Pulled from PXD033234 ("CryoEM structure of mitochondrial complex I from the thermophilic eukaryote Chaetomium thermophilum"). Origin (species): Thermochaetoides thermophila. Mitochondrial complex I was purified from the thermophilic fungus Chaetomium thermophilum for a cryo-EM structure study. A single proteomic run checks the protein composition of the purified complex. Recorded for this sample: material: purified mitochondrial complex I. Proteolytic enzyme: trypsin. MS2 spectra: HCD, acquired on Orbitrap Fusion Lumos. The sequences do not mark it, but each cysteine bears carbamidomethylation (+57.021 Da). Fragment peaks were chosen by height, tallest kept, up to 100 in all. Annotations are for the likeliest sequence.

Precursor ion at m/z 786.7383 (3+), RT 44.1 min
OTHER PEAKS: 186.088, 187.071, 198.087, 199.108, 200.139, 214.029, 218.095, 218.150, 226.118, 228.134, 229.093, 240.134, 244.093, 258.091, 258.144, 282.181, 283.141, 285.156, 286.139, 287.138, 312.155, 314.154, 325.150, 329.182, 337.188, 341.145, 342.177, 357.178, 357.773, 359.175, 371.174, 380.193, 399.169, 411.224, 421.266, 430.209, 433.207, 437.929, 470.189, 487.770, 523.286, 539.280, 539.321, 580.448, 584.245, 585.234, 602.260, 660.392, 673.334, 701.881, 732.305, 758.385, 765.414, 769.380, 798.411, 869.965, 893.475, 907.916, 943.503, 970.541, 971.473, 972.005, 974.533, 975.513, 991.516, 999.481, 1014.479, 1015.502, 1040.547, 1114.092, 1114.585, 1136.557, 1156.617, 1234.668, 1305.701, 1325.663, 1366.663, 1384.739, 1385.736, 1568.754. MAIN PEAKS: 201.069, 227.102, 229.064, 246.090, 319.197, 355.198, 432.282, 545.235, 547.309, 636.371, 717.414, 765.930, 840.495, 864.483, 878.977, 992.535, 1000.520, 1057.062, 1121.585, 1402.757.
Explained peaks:
y_2	218.150
y_3	319.197
y_4	432.282
y_5	547.309
y_6	660.392
y_7	717.414
y_8	864.483
y_9	992.535
y_10	1121.585
y_11	1234.668
y_12	1305.701
y_13	1402.757
y_13²⁺	701.881
y_14²⁺	765.930
y_16²⁺	878.977
y_17²⁺	943.503
y_18²⁺	972.005
y_19²⁺	1000.520
y_20²⁺	1057.062
y_21²⁺	1114.092
b_2	246.090
b_3	359.175
b_6	602.260
b_13	1366.663
y_2-H2O	200.139
y_9-H2O	974.533
y_9-NH3	975.513
y_9-H2O²⁺	487.770
y_13-H2O	1384.739
y_13-NH3	1385.736
y_16-H2O²⁺	869.965
y_19-H2O²⁺	991.516
b_2-NH3	229.064
b_4-NH3	399.169
b_6-H2O	584.245
b_6-NH3	585.234
a_2	218.095
GE internal	187.071
EP-CO internal	199.108
EP internal	227.102
NL internal	228.134
EK-H2O internal	240.134
GGE internal	244.093
EK internal	258.144
PAL internal	282.181
NLG internal	285.156
GID internal	286.139
PEK-H2O internal	337.188
GGEP internal	341.145
NLGG internal	342.177
PEK internal	355.198
LGGE internal	357.178
PALE internal	411.224
FGID internal	433.207
PEKPA internal	523.286
PALEQ internal	539.280
PEKPAL internal	636.371
y_21²⁺ iso1	1114.585
Interpretation: MNLGGEPEKPALEQFGIDLTAK, almost certain, 99%
Theoretical neutral mass: 2357.1937 Da; Precursor error: -0.3 ppm; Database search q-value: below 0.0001; Protein: Putative heat shock protein (CTHT_0058070, G0SCQ6); Position in protein: 72-93